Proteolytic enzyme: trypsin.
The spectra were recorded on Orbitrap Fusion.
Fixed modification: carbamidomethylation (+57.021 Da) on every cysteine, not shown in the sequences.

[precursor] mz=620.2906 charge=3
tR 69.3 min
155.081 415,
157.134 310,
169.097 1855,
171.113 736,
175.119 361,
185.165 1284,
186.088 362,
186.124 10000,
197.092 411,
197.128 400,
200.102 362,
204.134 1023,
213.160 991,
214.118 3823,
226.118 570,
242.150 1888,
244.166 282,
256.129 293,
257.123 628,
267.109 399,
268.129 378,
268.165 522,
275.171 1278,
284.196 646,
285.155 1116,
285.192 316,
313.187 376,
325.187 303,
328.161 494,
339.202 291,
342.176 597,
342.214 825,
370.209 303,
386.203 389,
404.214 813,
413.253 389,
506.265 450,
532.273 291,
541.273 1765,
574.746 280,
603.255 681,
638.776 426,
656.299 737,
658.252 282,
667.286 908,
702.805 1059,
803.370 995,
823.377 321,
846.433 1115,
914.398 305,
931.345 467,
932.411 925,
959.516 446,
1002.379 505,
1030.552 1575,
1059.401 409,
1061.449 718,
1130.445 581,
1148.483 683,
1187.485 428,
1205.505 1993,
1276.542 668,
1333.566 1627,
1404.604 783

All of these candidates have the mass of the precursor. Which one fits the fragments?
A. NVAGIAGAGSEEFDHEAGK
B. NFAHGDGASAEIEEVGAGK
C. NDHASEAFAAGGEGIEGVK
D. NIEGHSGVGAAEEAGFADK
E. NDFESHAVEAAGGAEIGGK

Final answer: A, NVAGIAGAGSEEFDHEAGK. For the b and y ions, the match counts are 22 for A, 2 for B, 0 for C, 0 for D and 1 for E.

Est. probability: 99%
Fragment annotation: int(VA) (171.113); int(GAG) (186.088); a2 (186.124); b2-NH3 (197.092); int(AGA) (200.102); y2 (204.134); b2 (214.118); int(AGI) (242.150); int(AGAG) (257.123); int(HE) (267.109); b3-NH3 (268.129); y3 (275.171); b3 (285.155); int(AGIA) (313.187); b4 (342.176); y4-H2O (386.203); y4 (404.214); y5 (541.273); y10 2+ (574.746); y11 2+ (603.255); y12 2+ (638.776); y6 (656.299); y13 2+ (667.286); y14 2+ (702.805); y7 (803.370); y17 2+ (823.377); y8-H2O (914.398); y8 (932.411); y9 (1061.449); y10 (1148.483); y11-H2O (1187.485); y11 (1205.505); y12 (1276.542); y13 (1333.566); y14 (1404.604)